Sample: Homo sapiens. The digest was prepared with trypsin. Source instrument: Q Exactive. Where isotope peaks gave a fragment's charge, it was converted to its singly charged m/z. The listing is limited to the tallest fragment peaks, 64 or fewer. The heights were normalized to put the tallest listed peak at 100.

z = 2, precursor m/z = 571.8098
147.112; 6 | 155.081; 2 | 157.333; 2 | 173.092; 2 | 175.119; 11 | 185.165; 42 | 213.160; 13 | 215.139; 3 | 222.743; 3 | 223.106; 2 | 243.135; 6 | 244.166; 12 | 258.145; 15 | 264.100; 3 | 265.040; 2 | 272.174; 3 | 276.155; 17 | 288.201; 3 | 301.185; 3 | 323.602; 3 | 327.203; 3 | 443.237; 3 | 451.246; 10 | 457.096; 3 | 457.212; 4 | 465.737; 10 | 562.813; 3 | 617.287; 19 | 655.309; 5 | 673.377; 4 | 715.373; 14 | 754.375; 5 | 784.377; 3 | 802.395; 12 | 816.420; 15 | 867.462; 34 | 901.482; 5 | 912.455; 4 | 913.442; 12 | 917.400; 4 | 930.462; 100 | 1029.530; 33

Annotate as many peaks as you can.
y1+ = 147.112 | y2+ = 276.155 | y6+ = 715.373 | y7+ = 816.420 | y8+ = 930.462 | y8++ = 465.737 | y9+ = 1029.530 | b2+ = 213.160 | b3+ = 327.203 | b8+ = 867.462 | y2-H2O+ = 258.145 | y8-H2O+ = 912.455 | y8-NH3+ = 913.442 | a2+ = 185.165 | internal TA-H2O = 155.081 | internal TA = 173.092 | internal NTAR = 443.237

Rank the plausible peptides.
IVNTARPDEK
Confidence in the match: 99%
Could also be: nothing close

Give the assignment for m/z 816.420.
Identity of m/z 816.420: y7+ - the last 7 residues (TARPDEK), charge 1+.

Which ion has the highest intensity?
m/z 930.462 is due to y8+, that is, the last 8 residues (NTARPDEK), charge 1+.

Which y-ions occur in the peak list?
y1, y2, y6, y7, y8 and y9.